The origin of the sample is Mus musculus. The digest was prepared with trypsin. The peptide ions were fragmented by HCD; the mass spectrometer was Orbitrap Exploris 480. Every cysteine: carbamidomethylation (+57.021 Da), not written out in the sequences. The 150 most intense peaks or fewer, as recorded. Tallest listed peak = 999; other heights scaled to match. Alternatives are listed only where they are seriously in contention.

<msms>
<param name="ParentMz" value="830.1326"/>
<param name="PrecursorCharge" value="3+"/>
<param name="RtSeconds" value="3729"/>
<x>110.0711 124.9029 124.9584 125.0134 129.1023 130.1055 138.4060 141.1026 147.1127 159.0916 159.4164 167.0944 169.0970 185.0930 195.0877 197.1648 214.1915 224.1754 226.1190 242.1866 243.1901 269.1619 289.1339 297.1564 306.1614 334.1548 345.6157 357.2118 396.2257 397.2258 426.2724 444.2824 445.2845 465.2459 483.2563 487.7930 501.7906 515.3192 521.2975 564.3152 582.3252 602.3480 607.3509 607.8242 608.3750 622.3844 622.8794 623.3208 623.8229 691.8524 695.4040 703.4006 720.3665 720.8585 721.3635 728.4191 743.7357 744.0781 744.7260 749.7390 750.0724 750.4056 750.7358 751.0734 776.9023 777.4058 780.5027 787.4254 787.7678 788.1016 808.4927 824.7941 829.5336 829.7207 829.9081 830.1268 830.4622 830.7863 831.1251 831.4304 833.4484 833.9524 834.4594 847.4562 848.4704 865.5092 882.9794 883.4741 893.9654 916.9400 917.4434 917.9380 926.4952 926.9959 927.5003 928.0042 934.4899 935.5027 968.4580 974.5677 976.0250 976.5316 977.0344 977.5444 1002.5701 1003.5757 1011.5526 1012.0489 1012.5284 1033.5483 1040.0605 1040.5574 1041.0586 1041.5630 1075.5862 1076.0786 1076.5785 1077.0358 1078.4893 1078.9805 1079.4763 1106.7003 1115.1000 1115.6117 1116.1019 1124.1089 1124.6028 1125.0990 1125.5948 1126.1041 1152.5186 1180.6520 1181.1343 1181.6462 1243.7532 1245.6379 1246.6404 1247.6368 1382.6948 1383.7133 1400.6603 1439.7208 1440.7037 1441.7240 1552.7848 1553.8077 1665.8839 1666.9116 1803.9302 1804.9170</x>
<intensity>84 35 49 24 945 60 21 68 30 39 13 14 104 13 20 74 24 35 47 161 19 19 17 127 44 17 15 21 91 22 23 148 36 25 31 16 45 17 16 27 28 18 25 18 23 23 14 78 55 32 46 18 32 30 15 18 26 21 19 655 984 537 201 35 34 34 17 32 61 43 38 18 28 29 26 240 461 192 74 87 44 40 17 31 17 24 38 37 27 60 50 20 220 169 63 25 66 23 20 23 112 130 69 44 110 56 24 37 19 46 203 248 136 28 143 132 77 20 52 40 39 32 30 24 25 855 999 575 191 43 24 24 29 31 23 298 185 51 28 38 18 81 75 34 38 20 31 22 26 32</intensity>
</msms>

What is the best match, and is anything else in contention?
KIPAGAVSVLLGHPDVSGSTSAPSLK 0.99

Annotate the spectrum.
y1 +K = 147.11, y4 +PSL = 444.28, y5 +A = 515.32, y6 +S = 602.35, y7 +T = 703.40, y9 +GS = 847.46, y10 +S = 934.49, y11 +V = 1033.55, y13 +PD = 1245.64, y13++ = 623.32, y14 +H = 1382.69, y14++ = 691.85, y15 +G = 1439.72, y15++ = 720.37, y16 +L = 1552.78, y16++ = 776.90, y17 +L = 1665.88, y17++ = 833.45, y18++ +V = 882.98, y19++ +S = 926.50, y20++ +V = 976.03, y21++ +A = 1011.55, y22++ +G = 1040.06, y23++ +A = 1075.59, y24++ +P = 1124.11, y24+++ = 749.74, y25++ +I = 1180.65, b2 +KI = 242.19, b12 = 1106.70, b13 +H = 1243.75, b13++ = 622.38, b15++ +PD = 728.42, b24++ = 1115.10, y1-H2O = 129.10, y4-H2O = 426.27, b2-H2O = 224.18, a2 = 214.19, parent+++ = 830.13, internal-PA-CO = 141.10, internal-GH-CO = 167.09, internal-PA = 169.10, internal-PS = 185.09, internal-GH = 195.09, internal-PAG = 226.12, internal-PAGA = 297.16, internal-AVSV = 357.21, internal-PAGAV = 396.23, internal-PAGAVS = 483.26, H immonium = 110.07, y1-H2O M+1 = 130.11, b2 M+1 = 243.19, internal-PAGAV M+1 = 397.23, y4 M+1 = 445.28, y13++ M+1 = 623.82, y24+++ M+1 = 750.07, y24+++ M+2 = 750.41, y24+++ M+3 = 750.74, y16++ M+1 = 777.41, parent+++ M+1 = 830.46, y17++ M+1 = 833.95, y17++ M+2 = 834.46, y18++ M+1 = 883.47, y19++ M+1 = 927.00, y19++ M+2 = 927.50, y19++ M+3 = 928.00, y20++ M+1 = 976.53, y20++ M+2 = 977.03, y20++ M+3 = 977.54, y21++ M+1 = 1012.05, y22++ M+1 = 1040.56, y22++ M+2 = 1041.06, y22++ M+3 = 1041.56, y23++ M+1 = 1076.08, y23++ M+2 = 1076.58, y24++ M+1 = 1124.60, y24++ M+2 = 1125.10, y24++ M+3 = 1125.59, y13 M+1 = 1246.64, y13 M+2 = 1247.64